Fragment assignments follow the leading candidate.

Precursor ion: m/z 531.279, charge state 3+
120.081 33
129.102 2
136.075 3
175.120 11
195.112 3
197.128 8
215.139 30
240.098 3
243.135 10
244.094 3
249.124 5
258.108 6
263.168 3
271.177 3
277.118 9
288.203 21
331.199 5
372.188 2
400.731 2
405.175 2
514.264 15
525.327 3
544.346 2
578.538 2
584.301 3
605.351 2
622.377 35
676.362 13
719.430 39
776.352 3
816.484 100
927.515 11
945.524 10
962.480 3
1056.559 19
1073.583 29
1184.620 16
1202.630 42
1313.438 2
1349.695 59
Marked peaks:
y(1)	175.120
y(4)	525.327
y(4)^2	263.168
y(5)	622.377
y(6)	719.430
y(7)	816.484
y(8)	945.524
y(9)	1073.583
y(10)	1202.630
y(11)	1349.695
b(2)	243.135
b(6)	776.352
y(5)-17	605.351
y(8)-18	927.515
y(9)-17	1056.559
y(10)-18	1184.620
b(3)-18	372.188
a(2)	215.139
int. PP	195.112
int. EQ-18	240.098
int. FE-28	249.124
int. EQ	258.108
int. FE	277.118
int. FEQ	405.175
F immonium	120.081
Sequence: ELFEQEPPPPPRR
Assignment confidence: 0.99
Runners-up: n/a
Chemical formula: C72H110N20O21
Monoisotopic mass: 1590.8154 Da
Explained intensity: 85%
Residues whose order the peaks leave open: E1-L2, P10-R12

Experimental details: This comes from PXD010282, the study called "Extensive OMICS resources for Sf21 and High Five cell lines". The study covers Spodoptera frugiperda and Trichoplusia ni. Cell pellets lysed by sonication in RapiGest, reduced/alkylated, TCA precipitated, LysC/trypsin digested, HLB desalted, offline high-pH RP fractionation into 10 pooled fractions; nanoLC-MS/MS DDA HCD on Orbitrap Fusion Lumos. The digesting enzyme was trypsin. Multiply charged fragments may be listed at their singly charged m/z, since the data were charge-deconvoluted.